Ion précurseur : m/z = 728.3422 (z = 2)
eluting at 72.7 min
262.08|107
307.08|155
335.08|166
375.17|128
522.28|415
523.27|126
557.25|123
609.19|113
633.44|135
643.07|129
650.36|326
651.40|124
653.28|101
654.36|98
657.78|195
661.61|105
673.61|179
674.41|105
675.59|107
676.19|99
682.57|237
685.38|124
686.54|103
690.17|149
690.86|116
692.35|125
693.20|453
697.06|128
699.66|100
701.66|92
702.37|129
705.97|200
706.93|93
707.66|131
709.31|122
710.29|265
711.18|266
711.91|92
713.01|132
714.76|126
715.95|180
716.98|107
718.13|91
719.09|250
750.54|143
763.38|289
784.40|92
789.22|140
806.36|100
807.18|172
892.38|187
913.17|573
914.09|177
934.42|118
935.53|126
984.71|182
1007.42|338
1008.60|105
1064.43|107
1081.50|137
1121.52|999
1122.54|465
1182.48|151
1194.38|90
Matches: {"[Carbamidomethyl]-NYNDELQFLDK": "fairly confident"}
Share of listed intensity explained: 44%
Backbone bonds with an ion: 8 of 10
Protein: RNA-splicing ligase RtcB homolog (Rtcb, Q6AYT3)
Measured neutral mass: 1454.670 Da
Order not shown by the fragments: N1-Y2, D10-K11
Peak identities: y9 1121.52 | y9 13C 1122.54 | b5 693.20 | y4 522.28 | y8 1007.42 | y5 650.36 | y6 763.38 | y7 892.38 | b2 335.08 | a2 307.08 | b6-NH3 789.22 | b8 1081.50 | y3 375.17 | y4 13C 523.27 | y5 13C 651.40 | b7 934.42 | b8-NH3 1064.43 | y2 262.08 | y8 13C 1008.60 | b6 806.36 | b5-NH3 676.19

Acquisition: The sample is from Rattus norvegicus. Peptides were generated by digestion with trypsin. Recorded with CID fragmentation (instrument: LTQ Orbitrap Elite). Fragment tolerance: 0.5 m/z.